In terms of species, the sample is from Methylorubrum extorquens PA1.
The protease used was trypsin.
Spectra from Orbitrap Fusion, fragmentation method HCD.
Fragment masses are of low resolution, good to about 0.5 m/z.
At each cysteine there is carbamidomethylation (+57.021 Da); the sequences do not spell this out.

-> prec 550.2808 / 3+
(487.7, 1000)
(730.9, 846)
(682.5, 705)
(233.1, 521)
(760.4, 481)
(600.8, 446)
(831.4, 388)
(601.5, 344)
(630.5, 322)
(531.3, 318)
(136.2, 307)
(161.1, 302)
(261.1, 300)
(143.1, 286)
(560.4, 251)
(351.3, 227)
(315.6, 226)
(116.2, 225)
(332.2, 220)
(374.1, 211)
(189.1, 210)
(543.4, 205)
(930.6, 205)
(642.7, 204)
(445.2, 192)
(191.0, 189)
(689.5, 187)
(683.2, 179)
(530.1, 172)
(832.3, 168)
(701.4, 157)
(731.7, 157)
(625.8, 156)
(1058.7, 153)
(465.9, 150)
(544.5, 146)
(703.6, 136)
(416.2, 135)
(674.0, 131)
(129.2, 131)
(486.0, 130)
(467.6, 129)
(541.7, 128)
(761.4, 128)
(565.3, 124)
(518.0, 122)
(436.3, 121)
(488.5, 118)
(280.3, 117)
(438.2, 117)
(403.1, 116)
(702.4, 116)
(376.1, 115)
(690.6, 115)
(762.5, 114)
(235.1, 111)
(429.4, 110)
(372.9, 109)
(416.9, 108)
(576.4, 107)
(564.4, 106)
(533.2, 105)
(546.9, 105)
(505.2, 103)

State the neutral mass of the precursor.
Multiplying (m/z − 1.00728) by 3 gives a neutral mass of 1647.821 Da.

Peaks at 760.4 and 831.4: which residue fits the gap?
A gap of 71.0 fits alanine (A), residue mass 71.0.

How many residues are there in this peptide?
16 residues in total.

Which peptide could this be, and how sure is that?
STPYAAQVAAEDAARK (99%)

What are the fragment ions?
136.2 imm. Y, 161.1 a2, 189.1 b2, 374.1 y3, 416.2 y8 2+, 436.3 b9-H2O 2+, 445.2 y4, 465.9 y9 2+, 487.7 y14 3+, 530.1 y10 2+, 560.4 y5, 565.3 y11 2+, 600.8 y12 2+, 682.5 y13 2+, 730.9 y14 2+, 760.4 y7, 761.4 y7 isotope, 831.4 y8, 832.3 y8 isotope, 930.6 y9

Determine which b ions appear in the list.
b2.

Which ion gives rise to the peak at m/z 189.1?
The peak at m/z 189.1 is assigned to b2, which represents the first 2 residues (ST), charge 1+.